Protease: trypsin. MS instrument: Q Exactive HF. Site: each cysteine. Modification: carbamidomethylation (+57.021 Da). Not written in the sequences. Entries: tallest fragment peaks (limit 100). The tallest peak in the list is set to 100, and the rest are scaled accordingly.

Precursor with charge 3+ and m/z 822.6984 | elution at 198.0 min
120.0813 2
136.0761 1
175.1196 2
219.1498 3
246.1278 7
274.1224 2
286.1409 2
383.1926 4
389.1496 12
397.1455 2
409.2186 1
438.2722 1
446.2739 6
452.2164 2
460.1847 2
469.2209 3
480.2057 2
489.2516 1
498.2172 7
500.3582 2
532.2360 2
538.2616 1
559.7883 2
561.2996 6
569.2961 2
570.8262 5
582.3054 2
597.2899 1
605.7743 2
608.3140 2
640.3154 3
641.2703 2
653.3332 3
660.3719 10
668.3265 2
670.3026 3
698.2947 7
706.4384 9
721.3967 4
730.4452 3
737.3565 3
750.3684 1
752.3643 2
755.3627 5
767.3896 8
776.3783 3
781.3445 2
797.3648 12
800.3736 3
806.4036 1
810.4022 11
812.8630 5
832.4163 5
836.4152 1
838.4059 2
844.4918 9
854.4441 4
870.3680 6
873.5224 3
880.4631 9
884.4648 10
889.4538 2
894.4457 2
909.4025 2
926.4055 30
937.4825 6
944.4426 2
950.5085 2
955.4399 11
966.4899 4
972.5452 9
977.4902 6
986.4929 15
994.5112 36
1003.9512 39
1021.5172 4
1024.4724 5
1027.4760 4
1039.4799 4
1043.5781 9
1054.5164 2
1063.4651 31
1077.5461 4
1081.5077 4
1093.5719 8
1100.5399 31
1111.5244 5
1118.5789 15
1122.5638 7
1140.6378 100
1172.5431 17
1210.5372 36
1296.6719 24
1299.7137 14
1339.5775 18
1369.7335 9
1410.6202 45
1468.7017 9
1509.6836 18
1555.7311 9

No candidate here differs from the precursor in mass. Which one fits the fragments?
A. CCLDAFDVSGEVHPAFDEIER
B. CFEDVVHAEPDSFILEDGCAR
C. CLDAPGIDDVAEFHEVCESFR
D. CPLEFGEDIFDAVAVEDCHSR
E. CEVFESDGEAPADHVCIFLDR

Answer: C

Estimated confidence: near certain
Peak assignments: 120.0813 Imm-F; 175.1196 y1; 246.1278 a2; 274.1224 b2; 286.1409 int(GID); 383.1926 int(PGID); 389.1496 b3; 409.2186 y3; 460.1847 b4; 498.2172 int(PGIDD); 532.2360 y8++; 538.2616 y4; 597.2899 int(PGIDDV); 605.7743 y9++; 698.2947 y5; 797.3648 y6; 812.8630 y13++; 870.3680 y14++; 926.4055 y7; 1003.9512 y17++; 1039.4799 y18++; 1063.4651 y8; 1210.5372 y9; 1339.5775 y10; 1410.6202 y11; 1509.6836 y12